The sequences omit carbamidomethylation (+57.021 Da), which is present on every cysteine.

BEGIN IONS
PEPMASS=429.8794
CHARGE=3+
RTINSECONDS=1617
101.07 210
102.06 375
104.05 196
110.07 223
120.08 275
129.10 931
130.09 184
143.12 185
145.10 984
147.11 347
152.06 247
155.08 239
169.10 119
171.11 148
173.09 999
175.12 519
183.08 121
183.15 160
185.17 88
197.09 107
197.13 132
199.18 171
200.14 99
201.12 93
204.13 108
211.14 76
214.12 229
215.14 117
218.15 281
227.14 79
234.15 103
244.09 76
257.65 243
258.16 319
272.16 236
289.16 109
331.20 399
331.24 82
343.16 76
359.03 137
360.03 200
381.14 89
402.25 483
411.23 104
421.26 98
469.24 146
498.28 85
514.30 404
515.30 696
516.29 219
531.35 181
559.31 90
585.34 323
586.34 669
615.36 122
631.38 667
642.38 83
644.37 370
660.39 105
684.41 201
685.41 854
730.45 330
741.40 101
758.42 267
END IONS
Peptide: KNPEMEDLPSK (confidence 90%)
Mods: none
Chemical formula: C54H90N14O20S
Precursor error: -1.0 ppm
Explained intensity: 17%
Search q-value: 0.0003
Observed mass: 1286.616 Da
Fragment ions: y1 (147.11) | y2 (234.15) | y3 (331.20) | y5 (559.31) | b4 (469.24) | y1-H2O (129.10) | y1-NH3 (130.09) | Imm-E (102.06) | Imm-M (104.05)
Apparently also in the isolation window: TAVAPIER (2+), giving b2 (173.09) | y1 (175.12) | b3 (272.16) | y4 (514.30) | y5 (585.34) | y6 (684.41)

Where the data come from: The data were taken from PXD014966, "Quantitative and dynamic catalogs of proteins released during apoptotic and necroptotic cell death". The sample was taken from Homo sapiens. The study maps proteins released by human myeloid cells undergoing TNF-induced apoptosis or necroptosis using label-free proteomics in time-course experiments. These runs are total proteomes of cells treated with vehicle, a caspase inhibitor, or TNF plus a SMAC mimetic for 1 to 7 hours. Experimental condition: treatment: vehicle (DMSO); time: 7 h; method: label-free. Proteolysis: trypsin. Fragmentation type: HCD.